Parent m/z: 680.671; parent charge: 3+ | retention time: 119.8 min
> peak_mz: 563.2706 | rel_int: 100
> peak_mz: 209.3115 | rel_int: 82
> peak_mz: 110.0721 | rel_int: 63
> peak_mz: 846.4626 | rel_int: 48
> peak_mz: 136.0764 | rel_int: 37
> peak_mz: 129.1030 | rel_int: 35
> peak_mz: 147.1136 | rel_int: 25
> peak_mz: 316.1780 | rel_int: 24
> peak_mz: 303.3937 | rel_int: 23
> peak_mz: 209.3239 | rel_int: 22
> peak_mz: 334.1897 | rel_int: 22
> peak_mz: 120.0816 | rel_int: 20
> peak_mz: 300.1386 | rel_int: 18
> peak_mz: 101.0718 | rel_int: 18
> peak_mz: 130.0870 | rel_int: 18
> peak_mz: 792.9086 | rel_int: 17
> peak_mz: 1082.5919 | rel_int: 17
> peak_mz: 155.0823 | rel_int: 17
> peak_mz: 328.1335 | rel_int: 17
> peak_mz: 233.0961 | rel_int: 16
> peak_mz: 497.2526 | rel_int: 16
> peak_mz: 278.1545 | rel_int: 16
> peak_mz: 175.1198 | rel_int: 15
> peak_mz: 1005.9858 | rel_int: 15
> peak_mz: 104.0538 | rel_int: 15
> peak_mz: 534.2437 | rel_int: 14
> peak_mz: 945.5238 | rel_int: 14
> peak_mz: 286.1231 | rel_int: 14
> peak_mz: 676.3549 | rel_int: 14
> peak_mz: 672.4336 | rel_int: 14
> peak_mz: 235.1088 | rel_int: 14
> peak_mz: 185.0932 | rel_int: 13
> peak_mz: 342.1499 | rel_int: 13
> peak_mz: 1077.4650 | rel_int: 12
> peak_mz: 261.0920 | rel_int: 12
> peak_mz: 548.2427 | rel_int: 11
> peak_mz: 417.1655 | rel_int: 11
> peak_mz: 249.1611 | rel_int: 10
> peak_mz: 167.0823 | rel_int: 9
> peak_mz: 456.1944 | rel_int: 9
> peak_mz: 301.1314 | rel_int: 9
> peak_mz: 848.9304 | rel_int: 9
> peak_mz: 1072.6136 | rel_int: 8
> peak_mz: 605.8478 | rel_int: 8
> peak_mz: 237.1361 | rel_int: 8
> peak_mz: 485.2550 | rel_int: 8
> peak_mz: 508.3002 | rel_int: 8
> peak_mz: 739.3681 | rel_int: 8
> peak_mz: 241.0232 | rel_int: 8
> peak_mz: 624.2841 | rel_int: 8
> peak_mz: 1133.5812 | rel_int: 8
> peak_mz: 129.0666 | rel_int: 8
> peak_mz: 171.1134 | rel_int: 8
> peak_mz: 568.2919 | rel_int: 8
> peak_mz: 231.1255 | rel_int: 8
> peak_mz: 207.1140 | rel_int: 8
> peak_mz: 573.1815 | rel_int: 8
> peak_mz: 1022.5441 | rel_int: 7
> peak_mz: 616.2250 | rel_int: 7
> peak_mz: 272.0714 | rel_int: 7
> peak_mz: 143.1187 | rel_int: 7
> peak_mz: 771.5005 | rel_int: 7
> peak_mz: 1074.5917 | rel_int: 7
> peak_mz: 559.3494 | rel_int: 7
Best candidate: C(+39.99)AIQC(+57.02)VDKHVGLIPGMMK (confidence 0.70)
Neutral mass: 2038.991 Da
Peak labels: 563.2706 is y5 | 110.0721 is imm(H) | 846.4626 is y8 | 129.1030 is y1-H2O | 147.1136 is y1 | 300.1386 is a3 | 101.0718 is imm(Q) | 130.0870 is y1-NH3 | 792.9086 is y14++ | 1082.5919 is y10 | 155.0823 is int PG | 328.1335 is b3 | 278.1545 is y2 | 104.0538 is imm(M) | 945.5238 is y9 | 286.1231 is int PGM | 676.3549 is y6 | 1077.4650 is b9-H2O | 548.2427 is b9++ | 417.1655 is int PGMM | 456.1944 is b4 | 605.8478 is y11++ | 237.1361 is int HV | 739.3681 is b13++ | 171.1134 is int GL | 616.2250 is b5 | 143.1187 is int GL-CO

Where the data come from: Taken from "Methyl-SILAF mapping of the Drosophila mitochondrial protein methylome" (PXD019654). Sample: Drosophila melanogaster. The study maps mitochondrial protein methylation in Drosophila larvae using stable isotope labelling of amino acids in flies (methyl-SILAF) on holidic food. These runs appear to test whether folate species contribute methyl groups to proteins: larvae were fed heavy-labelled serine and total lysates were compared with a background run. Proteins were digested with trypsin. Peptides were fragmented with HCD.